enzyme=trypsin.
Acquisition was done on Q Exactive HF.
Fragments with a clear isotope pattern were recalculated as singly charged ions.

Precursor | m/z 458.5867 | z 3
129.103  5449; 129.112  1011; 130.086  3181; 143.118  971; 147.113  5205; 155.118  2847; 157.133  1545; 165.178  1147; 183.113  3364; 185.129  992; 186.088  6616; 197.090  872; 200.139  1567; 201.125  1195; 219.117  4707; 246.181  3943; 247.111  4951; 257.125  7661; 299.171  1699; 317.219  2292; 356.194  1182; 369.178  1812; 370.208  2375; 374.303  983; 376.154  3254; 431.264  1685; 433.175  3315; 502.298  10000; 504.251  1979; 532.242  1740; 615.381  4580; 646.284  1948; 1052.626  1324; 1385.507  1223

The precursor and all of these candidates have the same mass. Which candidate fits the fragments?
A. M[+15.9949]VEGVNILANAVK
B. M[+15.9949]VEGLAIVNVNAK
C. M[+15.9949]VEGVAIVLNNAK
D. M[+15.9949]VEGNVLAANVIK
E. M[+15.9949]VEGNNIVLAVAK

A, peptide M[+15.9949]VEGVNILANAVK. Looking at matched b and y ions, we get 11 for A, 5 for B, 5 for C, 6 for D and 5 for E.

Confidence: secure
Fragment matches:
502.298 → y5
257.125 → internal-ANA
186.088 → internal-AN
129.103 → y1-H2O
147.113 → y1
247.111 → b2
219.117 → a2
615.381 → y6
246.181 → y2
183.113 → b2-CH4SO
433.175 → b4
376.154 → b3
130.086 → y1-NH3
370.208 → internal-LANA
317.219 → y3
504.251 → a5
646.284 → b6
369.178 → b4-CH4SO
532.242 → b5
299.171 → internal-LAN
431.264 → y4
157.133 → internal-LA-CO
356.194 → internal-ANAV
185.129 → internal-LA